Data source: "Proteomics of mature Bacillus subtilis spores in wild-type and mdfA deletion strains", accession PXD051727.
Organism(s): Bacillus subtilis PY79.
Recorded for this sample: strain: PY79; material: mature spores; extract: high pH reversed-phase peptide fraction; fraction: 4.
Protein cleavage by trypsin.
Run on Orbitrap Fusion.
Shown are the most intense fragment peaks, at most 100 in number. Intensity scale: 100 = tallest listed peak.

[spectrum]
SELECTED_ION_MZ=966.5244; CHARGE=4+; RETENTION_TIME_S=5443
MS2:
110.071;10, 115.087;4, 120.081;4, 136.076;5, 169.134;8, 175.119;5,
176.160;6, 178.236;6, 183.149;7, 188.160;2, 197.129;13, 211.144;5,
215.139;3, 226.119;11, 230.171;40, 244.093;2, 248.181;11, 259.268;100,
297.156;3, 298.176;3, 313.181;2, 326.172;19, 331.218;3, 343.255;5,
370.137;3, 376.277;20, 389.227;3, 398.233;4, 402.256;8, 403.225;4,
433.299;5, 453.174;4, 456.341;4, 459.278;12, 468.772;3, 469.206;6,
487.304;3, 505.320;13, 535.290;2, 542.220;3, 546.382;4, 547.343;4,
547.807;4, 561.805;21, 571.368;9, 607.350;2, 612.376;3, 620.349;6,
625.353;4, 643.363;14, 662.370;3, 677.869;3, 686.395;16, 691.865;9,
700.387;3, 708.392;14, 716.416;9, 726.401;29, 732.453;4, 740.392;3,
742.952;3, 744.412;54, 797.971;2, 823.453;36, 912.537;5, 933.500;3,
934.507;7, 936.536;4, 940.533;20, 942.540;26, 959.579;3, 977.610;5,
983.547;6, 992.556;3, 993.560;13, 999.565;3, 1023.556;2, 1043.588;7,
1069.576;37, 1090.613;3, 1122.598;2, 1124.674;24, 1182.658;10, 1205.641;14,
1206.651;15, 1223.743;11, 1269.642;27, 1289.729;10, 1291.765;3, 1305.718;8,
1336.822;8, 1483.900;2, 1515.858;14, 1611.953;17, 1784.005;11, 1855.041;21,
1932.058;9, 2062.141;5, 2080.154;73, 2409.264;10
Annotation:
y_1+ +K[TMT6plex]: 376.277
y_2+ +E: 505.320
y_3+ +D: 620.349
y_4+ +K[TMT6plex]: 977.610
y_5+ +F: 1124.674
y_6+ +V: 1223.743
y_6++: 612.376
y_7+ +L: 1336.822
y_8+ +F: 1483.900
y_9+ +Q: 1611.953
y_11+ +GD: 1784.005
y_12+ +A: 1855.041
y_14+ +PQ: 2080.154
y_17+ +N[Deamidated]DV: 2409.264
b_1+ +[TMT6plex]-T: 331.218
b_2+ +A: 402.256
b_3+ +G: 459.278
b_5+ +PS: 643.363
b_6+ +T: 744.412
b_8+ +PV: 940.533
b_9+ +E: 1069.576
b_10+ +I: 1182.658
y_2-H2O+: 487.304
y_9-NH3++: 797.971
y_13-NH3++: 983.547
y_14-H2O+: 2062.141
b_5-H2O+: 625.353
b_6-H2O+: 726.401
b_7-H2O+: 823.453
a_6+: 716.416
a_8+: 912.537
internal PV-CO: 169.134
internal PV: 197.129
internal IT: 215.139
internal PQ: 226.119
internal DQ: 244.093
internal PQA: 297.156
internal TPV: 298.176
internal PVE: 326.172
internal PQAGD: 469.206
immonium F: 120.081
cleaved tag: 230.171
Interpretation: [TMT6plex]-TAGPSTPVEITGLN[Deamidated]DVPQAGDQFLVFK[TMT6plex]DEK[TMT6plex] as its M+1 isotope
Match confidence: possible
Alternatives: [TMT6plex]-TAGPSTPVEITGLNDVPQ[Deamidated]AGDQFLVFK[TMT6plex]DEK[TMT6plex] as its M+1 isotope [unlikely]
Source protein: Translation initiation factor IF-2 (infB, P17889)
Protein's organism: Bacillus subtilis
Neutral mass: 3862.068 Da (M+1 peak)